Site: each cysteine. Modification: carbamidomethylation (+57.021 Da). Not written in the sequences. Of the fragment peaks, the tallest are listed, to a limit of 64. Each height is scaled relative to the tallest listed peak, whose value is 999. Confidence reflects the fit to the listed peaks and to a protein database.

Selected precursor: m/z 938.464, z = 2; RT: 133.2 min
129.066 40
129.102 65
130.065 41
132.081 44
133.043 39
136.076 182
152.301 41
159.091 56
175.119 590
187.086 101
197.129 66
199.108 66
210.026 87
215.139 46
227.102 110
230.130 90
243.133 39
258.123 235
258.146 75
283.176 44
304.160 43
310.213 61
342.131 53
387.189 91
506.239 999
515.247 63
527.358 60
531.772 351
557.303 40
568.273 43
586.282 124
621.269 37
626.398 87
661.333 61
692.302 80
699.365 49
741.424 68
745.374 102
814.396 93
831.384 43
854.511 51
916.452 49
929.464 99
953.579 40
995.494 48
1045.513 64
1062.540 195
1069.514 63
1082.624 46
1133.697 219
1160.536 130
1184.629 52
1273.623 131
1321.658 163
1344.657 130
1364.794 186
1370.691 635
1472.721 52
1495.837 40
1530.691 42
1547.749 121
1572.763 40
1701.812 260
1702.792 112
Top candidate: SGLEQALDTLRADAMER (99%)
Mods: none; Calculated mass: 1874.9156 Da; Explained intensity: 62%; Backbone bonds with an ion: 11 of 16; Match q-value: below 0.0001; From protein: Methyltransferase domain-containing protein (LtaPh_3402200, A0A640KX16); Species: Leishmania tarentolae
Assigned peaks:
129.066 40 unknown
129.102 65 unknown
130.065 41 unknown
132.081 44 unknown
133.043 39 unknown
136.076 182 unknown
152.301 41 unknown
159.091 56 unknown
175.119 590 y1+
187.086 101 unknown
197.129 66 int TL-H2O
199.108 66 unknown
210.026 87 unknown
215.139 46 int TL
227.102 110 unknown
230.130 90 unknown
243.133 39 int LE
258.123 235 unknown
258.146 75 b3+
283.176 44 unknown
304.160 43 y2+
310.213 61 unknown
342.131 53 unknown
387.189 91 b4+
506.239 999 y4+
515.247 63 b5+
527.358 60 unknown
531.772 351 y9++
557.303 40 unknown
568.273 43 b6-H2O+
586.282 124 b6+
621.269 37 y5+
626.398 87 unknown
661.333 61 unknown
692.302 80 y6+
699.365 49 b7+
741.424 68 unknown
745.374 102 y13++
814.396 93 b8+
831.384 43 y7-NH3+
854.511 51 unknown
916.452 49 unknown
929.464 99 p-H2O++
953.579 40 unknown
995.494 48 unknown
1045.513 64 y9-NH3+
1062.540 195 y9+
1069.514 63 unknown
1082.624 46 unknown
1133.697 219 unknown
1160.536 130 y10-NH3+
1184.629 52 b11+
1273.623 131 y11-NH3+
1321.658 163 unknown
1344.657 130 y12-NH3+
1364.794 186 unknown
1370.691 635 b13+
1472.721 52 y13-NH3+
1495.837 40 unknown
1530.691 42 unknown
1547.749 121 unknown
1572.763 40 b15+
1701.812 260 b16+
1702.792 112 unknown

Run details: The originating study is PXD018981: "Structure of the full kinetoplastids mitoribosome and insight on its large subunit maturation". Organisms in this study: Leishmania tarentolae and Trypanosoma cruzi cruzi. Proteolytic enzyme: trypsin. Spectra from Q Exactive, fragmentation method HCD.